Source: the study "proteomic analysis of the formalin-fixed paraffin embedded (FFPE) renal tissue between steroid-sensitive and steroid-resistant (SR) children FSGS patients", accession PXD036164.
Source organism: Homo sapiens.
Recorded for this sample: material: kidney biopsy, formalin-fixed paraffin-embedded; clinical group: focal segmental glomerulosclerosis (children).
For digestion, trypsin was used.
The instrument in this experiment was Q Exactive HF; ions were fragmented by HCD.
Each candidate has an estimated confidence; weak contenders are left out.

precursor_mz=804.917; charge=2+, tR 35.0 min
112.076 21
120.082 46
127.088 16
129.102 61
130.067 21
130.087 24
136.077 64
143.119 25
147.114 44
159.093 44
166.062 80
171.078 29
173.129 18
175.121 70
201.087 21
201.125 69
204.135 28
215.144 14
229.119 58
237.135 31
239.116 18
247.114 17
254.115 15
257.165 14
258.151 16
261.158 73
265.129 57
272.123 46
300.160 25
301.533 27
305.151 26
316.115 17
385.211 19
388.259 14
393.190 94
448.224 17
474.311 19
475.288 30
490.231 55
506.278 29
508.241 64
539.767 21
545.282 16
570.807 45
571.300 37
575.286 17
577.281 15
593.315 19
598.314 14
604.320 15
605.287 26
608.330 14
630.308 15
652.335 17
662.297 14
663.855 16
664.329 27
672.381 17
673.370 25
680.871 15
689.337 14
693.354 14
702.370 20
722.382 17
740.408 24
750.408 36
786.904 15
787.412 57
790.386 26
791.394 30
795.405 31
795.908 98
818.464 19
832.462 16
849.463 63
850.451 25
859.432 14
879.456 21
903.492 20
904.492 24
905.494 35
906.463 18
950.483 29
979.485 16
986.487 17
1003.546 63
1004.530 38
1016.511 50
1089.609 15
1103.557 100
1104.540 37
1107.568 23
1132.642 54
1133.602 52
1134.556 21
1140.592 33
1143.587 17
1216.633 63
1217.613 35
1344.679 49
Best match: (fo)-HVQLSHEFESLVR
Estimated probability: 0.90
Bonds covered: 9 of 12; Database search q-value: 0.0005; From protein: Aromatic-L-amino-acid decarboxylase (DDC, P20711); Protein positions: 381-393; Precursor neutral mass: 1607.819 Da; Order taken from the database: F8-E9, S10-V12
Explained peaks:
  120.082 F immonium
  166.062 b1
  175.121 y1
  237.135 a2
  247.114 b2-H2O
  257.165 y2-NH3
  265.129 b2
  393.190 b3
  474.311 y4
  506.278 b4
  575.286 b5-H2O
  593.315 b5
  663.855 y11-H2O 2+
  664.329 y11-NH3 2+
  722.382 y12 2+
  750.408 y6
  795.908 precursor-H2O 2+
  879.456 y7
  1016.511 y8
  1103.557 y9
  1216.633 y10
  1344.679 y11